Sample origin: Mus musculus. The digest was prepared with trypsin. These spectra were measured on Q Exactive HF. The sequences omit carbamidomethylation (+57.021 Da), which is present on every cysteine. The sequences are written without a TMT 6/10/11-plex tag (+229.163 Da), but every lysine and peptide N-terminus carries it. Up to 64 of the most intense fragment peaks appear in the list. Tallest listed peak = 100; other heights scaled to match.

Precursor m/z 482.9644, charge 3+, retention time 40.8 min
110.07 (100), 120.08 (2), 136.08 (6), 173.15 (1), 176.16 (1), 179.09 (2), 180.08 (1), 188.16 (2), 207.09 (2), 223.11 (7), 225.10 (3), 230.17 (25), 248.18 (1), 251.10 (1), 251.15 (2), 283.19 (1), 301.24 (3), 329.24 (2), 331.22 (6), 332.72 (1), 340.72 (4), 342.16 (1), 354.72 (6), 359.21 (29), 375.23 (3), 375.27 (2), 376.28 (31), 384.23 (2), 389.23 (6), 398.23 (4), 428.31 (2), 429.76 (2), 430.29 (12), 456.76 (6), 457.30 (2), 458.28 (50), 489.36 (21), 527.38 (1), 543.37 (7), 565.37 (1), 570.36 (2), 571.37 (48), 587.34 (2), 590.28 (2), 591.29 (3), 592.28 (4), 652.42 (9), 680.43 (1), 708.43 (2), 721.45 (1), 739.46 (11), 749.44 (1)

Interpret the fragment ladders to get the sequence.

The precursor is at m/z 482.9644, its charge is 3+, and its neutral mass is 1445.871 Da.

y series | from C-terminus | start H2O + H+ (19.018):
y1 376.28: +357.26 = K(+229.16)
y2 489.36: +113.08 = L/I
y3 652.42: +163.06 = Y
y4 739.46: +87.04 = S
Spacing between the final y ion and MH+: 707.42 = a gap, not read here

b ladder as read from the N-terminus, with a proton (1.007) as the base:
b1 359.21: +358.20 = E with the terminal +229.16
b2 458.28: +99.07 = V
b3 571.37: +113.09 = L/I
b4 708.43: +137.06 = H

EVLHSYLK, calculated mass 1445.865 Da, is the peptide that was matched. Caveat: nothing in these steps tells L from I.

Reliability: almost certain, 99%
Peak identities:
376.28 y1
489.36 y2
652.42 y3
739.46 y4
359.21 b1
458.28 b2
571.37 b3
708.43 b4
354.72 b4^2+
398.23 b5^2+
721.45 y4-H2O
429.76 y5-H2O^2+
389.23 b5-H2O^2+
331.22 a1
430.29 a2
543.37 a3
680.43 a4
207.09 int(HS-H2O)
223.11 int(SY-CO)
225.10 int(HS)
251.10 int(SY)
251.15 int(LH)
110.07 imm. H
136.08 imm. Y
230.17 whole tag